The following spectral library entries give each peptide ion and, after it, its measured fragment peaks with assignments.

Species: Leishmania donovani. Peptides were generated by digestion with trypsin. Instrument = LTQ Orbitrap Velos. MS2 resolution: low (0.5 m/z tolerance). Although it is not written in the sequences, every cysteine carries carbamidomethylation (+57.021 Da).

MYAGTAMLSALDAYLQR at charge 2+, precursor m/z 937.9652
1746.89 <14>
1745.66 <14>
1729.93 <20>
1464.84 <31>
1436.62 <32>
1418.79 <15>
1353.79 <37>
1352.58 <20>
1297.82 <35>
1280.62 <94> = y11
1168.98 <58>
1161.45 <24>
1151.73 <29>
1110.68 <23> = b11
1097.67 <13>
1092.77 <13>
1088.79 <27>
1075.61 <14>
1054.49 <16>
1043.52 <14>
1036.65 <100> = y9
1020.67 <18>
996.62 <15>
962.41 <18>
949.52 <14> = y8
908.39 <47> = b9-H2O
904.28 <24>
894.58 <21>
893.40 <30>
890.01 <27>
885.39 <15>
883.39 <23>
880.53 <17>
866.49 <25>
823.15 <15>
821.41 <41> = b8-H2O
818.47 <16>
816.18 <33>
797.45 <12>
791.26 <32> = y15²⁺
766.56 <22>
765.54 <14> = y6
755.47 <22> = y14²⁺
748.48 <44>
726.54 <20> = b7
722.04 <37>
704.28 <33>
691.33 <13>
663.47 <16>
628.15 <17>
579.42 <40> = y4
577.40 <37> = b6-H2O
531.38 <18>
506.20 <17> = b5-H2O
500.23 <14>
488.39 <16>
472.16 <14>
429.21 <14>
416.26 <38> = y3
362.16 <24>
348.17 <19> = b3-H2O
324.29 <14>
303.24 <16> = y2
300.33 <21>
Reliability: 99%

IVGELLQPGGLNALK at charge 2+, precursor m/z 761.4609
1374.93 <4>
1309.80 <6> = y13
1262.80 <3> = b13
1191.94 <3>
1123.81 <7> = y11
1077.54 <12> = b11
1059.64 <3> = b11-H2O
1050.44 <2>
1010.60 <16> = y10
963.59 <7>
908.47 <3>
897.55 <29> = y9
880.56 <12> = y9-NH3
879.62 <2>
865.50 <3>
850.50 <38> = b8
809.44 <2>
793.48 <7>
769.47 <100> = y8
735.43 <7> = b7-H2O
725.54 <7>
721.77 <2>
718.50 <3>
708.50 <4>
693.23 <2>
672.47 <4> = y7
654.40 <8> = y7-H2O
653.39 <3>
640.40 <8>
637.35 <9>
636.52 <2>
625.37 <20> = b6
623.34 <24>
622.45 <3>
615.43 <5> = y6
607.45 <4> = b6-H2O
606.35 <3>
605.62 <2>
597.35 <6>
595.43 <3>
580.47 <5>
579.76 <4>
567.39 <3>
562.43 <3> = y11²⁺
558.38 <5> = y5
548.29 <2>
541.33 <5> = y5-NH3
526.40 <5>
523.26 <4>
512.33 <14> = b5
510.29 <4>
493.23 <5>
484.33 <5> = a5
469.32 <3>
467.31 <6>
445.32 <4> = y4
439.34 <3>
428.26 <2> = y4-NH3
413.31 <5>
399.23 <6> = b4
355.27 <3>
336.22 <2>
326.24 <3>
300.11 <3>
Reliability: 99%

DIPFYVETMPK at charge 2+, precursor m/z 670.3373
1210.61 <5>
1192.45 <6>
1165.46 <4>
1113.53 <4>
1111.46 <69> = y9
1096.40 <14> = b9
1078.43 <6> = b9-H2O
1061.57 <4>
1037.55 <5>
1014.40 <13> = y8
998.46 <6>
965.47 <15> = b8
948.32 <10>
945.35 <4>
902.38 <4>
883.34 <5>
867.42 <38> = y7
864.37 <7> = b7
845.40 <5>
836.49 <4>
810.33 <5>
801.41 <6>
769.38 <5>
763.36 <6>
761.24 <12>
735.36 <16> = b6
718.36 <7>
704.38 <22> = y6
686.29 <5> = y6-H2O
643.37 <4>
640.20 <8>
636.28 <15> = b5
632.39 <6>
626.38 <5>
624.33 <5>
615.09 <4>
605.25 <16> = y5
599.37 <4>
587.40 <4>
583.31 <4>
569.36 <4>
557.18 <6>
556.21 <100> = y9²⁺
523.30 <4>
511.30 <8>
510.24 <5>
484.30 <5>
476.33 <9> = y4
467.80 <5>
459.24 <4> = y4-NH3
439.30 <4>
392.14 <4>
375.18 <21> = y3
342.19 <4>
327.14 <5>
279.04 <5>
274.16 <5>
245.09 <16>
244.05 <14> = y2
240.03 <4>
229.07 <12> = b2
217.04 <10>
201.06 <10> = a2
200.07 <4>
Reliability: 99%

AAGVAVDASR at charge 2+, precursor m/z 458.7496
774.45 <16> = y8
770.40 <3>
745.39 <5>
740.48 <2>
717.41 <4> = y7
716.52 <2>
672.42 <2>
654.29 <2>
618.25 <100> = y6
616.35 <6>
584.37 <2> = b7
581.39 <2>
548.31 <2> = y5+i
547.23 <32> = y5
545.23 <4>
530.43 <7>
529.39 <2>
503.46 <2>
469.20 <8> = b6
430.17 <12> = y4-H2O
428.61 <2>
427.49 <3>
424.27 <8>
422.26 <7>
416.23 <3>
406.28 <3>
403.24 <3>
401.03 <3>
388.21 <3>
387.50 <4>
385.16 <5>
370.16 <20> = b5
369.35 <2>
358.21 <4>
342.23 <10> = a5
333.11 <15> = y3
326.98 <2>
325.12 <3>
315.28 <2>
313.14 <2>
302.10 <4>
299.08 <32> = b4
298.35 <3>
295.15 <2>
289.21 <3>
285.14 <3>
271.18 <40> = a4
262.15 <3> = y2
256.10 <2>
254.09 <3>
246.14 <5>
244.15 <5> = y2-H2O
242.60 <2>
233.75 <2>
228.12 <3>
213.07 <2>
200.01 <13> = b3
197.17 <6>
185.14 <4>
175.09 <14> = y1
173.10 <3>
147.05 <3>
145.01 <2>
142.97 <7> = b2
Reliability: 99%